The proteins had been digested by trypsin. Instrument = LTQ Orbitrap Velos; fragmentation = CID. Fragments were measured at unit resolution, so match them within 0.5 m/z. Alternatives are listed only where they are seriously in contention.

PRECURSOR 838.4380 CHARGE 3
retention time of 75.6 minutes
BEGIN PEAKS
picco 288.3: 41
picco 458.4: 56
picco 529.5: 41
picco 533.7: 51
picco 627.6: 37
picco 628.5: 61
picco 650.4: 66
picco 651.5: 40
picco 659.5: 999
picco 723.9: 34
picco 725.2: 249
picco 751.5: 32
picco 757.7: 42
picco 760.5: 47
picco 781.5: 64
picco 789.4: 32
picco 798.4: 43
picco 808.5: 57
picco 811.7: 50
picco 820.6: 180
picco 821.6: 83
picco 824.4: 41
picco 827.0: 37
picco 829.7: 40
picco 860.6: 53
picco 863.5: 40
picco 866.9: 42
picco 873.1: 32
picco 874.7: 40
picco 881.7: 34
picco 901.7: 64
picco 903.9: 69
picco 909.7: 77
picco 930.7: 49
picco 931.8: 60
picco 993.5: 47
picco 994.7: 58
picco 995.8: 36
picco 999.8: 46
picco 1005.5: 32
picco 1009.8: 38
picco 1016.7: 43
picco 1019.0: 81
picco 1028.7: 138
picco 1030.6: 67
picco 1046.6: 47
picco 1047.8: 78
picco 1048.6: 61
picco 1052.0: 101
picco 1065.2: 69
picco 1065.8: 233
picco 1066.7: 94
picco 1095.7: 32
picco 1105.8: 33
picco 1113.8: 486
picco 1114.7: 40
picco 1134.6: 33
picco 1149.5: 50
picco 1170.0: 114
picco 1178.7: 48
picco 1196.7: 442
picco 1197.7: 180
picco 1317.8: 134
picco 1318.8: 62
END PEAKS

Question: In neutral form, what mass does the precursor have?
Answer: The m/z less the proton mass (1.00728), all multiplied by 3, is 2512.292 Da.

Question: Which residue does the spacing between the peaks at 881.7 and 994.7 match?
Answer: The two peaks differ by 113.0; this matches leucine or isoleucine (L/I), residue mass 113.1.

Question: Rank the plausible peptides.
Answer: TPDLIILDIAMPGM(+15.99)DGSEVAGILR
Reliability: firm, 98%

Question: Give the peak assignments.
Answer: 288.3 [y2]; 458.4 [y4]; 529.5 [y5]; 628.5 [y6]; 757.7 [y7]; 901.7 [y9]; 1016.7 [y10]; 1317.8 [y13]; 659.5 [y13^2]; 725.2 [y14^2]; 760.5 [y15^2]; 874.7 [y17^2]; 881.7 [b8]; 994.7 [b9]; 1065.8 [b10]; 1196.7 [b11]; 1028.7 [b20^2]; 1113.8 [b22^2]; 1170.0 [b23^2]; 1047.8 [b10-H2O]; 1178.7 [b11-H2O]; 995.8 [b9 M+1]; 1048.6 [b10-H2O M+1]; 1066.7 [b10 M+1]; 1197.7 [b11 M+1]; 1318.8 [y13 M+1]

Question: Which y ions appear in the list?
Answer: y2, y4, y5, y6, y7, y9, y10, y13, y14, y15 and y17.

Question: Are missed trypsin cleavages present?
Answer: Zero.

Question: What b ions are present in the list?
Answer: b8, b9, b10, b11, b20, b22 and b23.

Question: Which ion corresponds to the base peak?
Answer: m/z 659.5 corresponds to y13^2, i.e. the last 13 residues (PGMDGSEVAGILR), charge 2+.